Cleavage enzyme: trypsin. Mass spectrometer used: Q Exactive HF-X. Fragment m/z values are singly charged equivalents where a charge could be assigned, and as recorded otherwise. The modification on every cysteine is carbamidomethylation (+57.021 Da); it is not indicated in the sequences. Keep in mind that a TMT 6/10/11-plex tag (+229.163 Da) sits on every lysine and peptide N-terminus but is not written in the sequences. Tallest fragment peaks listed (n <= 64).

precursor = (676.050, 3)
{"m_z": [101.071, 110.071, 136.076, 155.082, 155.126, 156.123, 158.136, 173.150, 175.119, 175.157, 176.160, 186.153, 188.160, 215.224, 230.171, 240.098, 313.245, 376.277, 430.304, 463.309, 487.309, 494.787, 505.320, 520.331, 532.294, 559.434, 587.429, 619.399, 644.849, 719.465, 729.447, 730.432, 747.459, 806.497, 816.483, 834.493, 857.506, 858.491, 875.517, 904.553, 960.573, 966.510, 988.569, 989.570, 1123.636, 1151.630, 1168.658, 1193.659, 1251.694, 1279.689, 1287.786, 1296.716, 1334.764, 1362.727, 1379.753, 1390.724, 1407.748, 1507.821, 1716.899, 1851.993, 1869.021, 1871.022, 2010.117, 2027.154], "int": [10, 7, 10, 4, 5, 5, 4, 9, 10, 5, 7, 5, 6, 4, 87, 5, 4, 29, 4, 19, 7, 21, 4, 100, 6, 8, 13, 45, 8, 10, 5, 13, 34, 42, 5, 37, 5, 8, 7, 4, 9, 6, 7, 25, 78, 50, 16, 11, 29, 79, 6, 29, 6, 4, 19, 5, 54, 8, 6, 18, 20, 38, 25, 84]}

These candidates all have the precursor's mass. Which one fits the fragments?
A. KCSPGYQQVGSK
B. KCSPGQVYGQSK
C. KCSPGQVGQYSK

KCSPGYQQVGSK, option A.

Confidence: almost certain
Peak labels: 376.277 y1 | 463.309 y2 | 520.331 y3 | 619.399 y4 | 875.517 y6 | 587.429 b1 | 747.459 b2 | 834.493 b3 | 988.569 b5 | 494.787 b5(2+) | 1151.630 b6 | 1279.689 b7 | 1407.748 b8 | 857.506 y6-18 | 858.491 y6-17 | 729.447 b2-18 | 730.432 b2-17 | 816.483 b3-18 | 1390.724 b8-17 | 559.434 a1 | 719.465 a2 | 806.497 a3 | 960.573 a5 | 1123.636 a6 | 1251.694 a7 | 1379.753 a8 | 155.082 internal-PG | 101.071 immonium Q | 136.076 immonium Y | 230.171 tag ion